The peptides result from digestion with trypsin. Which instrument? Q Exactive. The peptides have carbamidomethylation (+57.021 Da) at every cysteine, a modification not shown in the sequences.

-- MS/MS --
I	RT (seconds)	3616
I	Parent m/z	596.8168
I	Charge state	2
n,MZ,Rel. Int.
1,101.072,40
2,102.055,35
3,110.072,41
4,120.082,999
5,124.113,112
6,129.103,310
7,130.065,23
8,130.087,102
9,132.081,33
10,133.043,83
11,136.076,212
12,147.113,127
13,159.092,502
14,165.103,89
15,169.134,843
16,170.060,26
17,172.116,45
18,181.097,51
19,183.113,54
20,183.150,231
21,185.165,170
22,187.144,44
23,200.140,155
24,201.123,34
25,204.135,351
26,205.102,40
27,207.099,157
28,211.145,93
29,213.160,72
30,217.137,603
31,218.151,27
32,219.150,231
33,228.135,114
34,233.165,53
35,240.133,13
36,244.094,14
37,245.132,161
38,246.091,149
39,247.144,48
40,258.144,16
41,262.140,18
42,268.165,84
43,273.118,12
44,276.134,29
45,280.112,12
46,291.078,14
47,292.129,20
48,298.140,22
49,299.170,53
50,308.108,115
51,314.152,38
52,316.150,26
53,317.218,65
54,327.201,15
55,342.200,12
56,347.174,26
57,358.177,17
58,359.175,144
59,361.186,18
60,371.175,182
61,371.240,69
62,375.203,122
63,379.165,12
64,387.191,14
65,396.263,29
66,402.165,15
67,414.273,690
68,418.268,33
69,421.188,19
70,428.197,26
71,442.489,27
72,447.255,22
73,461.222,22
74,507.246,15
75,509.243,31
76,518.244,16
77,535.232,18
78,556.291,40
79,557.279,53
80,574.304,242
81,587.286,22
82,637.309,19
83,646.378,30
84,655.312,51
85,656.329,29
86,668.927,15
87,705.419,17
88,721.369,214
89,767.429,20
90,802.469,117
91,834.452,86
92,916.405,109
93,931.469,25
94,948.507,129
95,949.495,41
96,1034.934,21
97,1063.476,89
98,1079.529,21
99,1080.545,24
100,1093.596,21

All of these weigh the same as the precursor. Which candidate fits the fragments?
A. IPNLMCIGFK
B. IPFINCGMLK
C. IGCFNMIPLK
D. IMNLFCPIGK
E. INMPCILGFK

Pick D, IMNLFCPIGK. Matches (b and y ions) = 3 for A, 3 for B, 2 for C, 12 for D and 5 for E.

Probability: 99%
Marked peaks: immonium F = 120.082, y1-18 = 129.103, y1-17 = 130.087, immonium C(cam) = 133.043, y1 = 147.113, int. PI-28 = 183.150, int. NL-28 = 200.140, y2 = 204.135, int. PI = 211.145, a2 = 217.137, int. NL = 228.135, b2 = 245.132, int. MN = 246.091, int. PIG = 268.165, int. FC-28 = 280.112, int. FC = 308.108, y3 = 317.218, b3 = 359.175, y6^2+ = 361.186, int. CPI = 371.175, int. NLF = 375.203, y4-18 = 396.263, y4 = 414.273, int. LFC = 421.188, int. CPIG = 428.197, int. LFCP = 518.244, int. NLFC = 535.232, y5-17 = 557.279, y5 = 574.304, y6 = 721.369, y7 = 834.452, y8-17 = 931.469, y8 = 948.507, y9 = 1079.529